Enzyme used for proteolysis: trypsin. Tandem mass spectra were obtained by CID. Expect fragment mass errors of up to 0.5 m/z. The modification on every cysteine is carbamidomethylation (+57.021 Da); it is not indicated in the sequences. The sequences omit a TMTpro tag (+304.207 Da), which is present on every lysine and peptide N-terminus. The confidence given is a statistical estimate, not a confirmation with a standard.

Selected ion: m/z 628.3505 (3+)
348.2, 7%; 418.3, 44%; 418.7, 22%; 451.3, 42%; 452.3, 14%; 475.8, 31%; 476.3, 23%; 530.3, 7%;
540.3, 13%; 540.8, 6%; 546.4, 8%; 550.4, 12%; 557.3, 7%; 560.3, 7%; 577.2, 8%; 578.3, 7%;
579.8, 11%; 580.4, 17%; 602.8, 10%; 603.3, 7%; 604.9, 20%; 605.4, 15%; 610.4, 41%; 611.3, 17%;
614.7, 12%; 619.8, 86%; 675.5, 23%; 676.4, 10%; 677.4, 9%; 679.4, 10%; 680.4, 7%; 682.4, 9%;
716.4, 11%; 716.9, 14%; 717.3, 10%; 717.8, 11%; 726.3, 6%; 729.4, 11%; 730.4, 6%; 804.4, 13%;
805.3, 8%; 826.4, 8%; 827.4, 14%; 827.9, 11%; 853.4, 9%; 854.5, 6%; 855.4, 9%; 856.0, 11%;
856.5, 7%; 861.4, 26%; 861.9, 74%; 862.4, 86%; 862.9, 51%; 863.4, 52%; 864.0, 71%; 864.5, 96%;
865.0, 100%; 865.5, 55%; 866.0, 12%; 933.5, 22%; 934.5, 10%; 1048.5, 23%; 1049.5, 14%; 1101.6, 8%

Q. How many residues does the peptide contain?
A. The peptide has 10 residues.

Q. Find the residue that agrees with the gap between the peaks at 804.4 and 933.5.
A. A gap of 129.1 fits glutamate (E), residue mass 129.0.

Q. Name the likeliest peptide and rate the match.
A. LQEEEDREVK 99%

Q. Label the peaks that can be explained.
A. {"b(1)+ or y(4)++": 418.3, "y(1)+": 451.3, "y(1)+ M+1": 452.3, "y(5)++": 475.8, "y(6)++": 540.3, "b(2)+": 546.4, "y(2)+": 550.4, "b(7)++": 602.8, "y(7)++": 604.9, "b(3)+": 675.5, "b(3)+ M+1": 676.4, "y(3)+": 679.4, "b(9)++": 716.9, "b(4)+": 804.4, "b(4)+ M+1": 805.3, "b(5)+": 933.5, "b(5)+ M+1": 934.5, "b(6)+": 1048.5, "b(6)+ M+1": 1049.5}

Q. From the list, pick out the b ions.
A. b2, b3, b4, b5, b6, b7 and b9.

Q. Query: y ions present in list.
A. y1, y2, y3, y5, y6 and y7.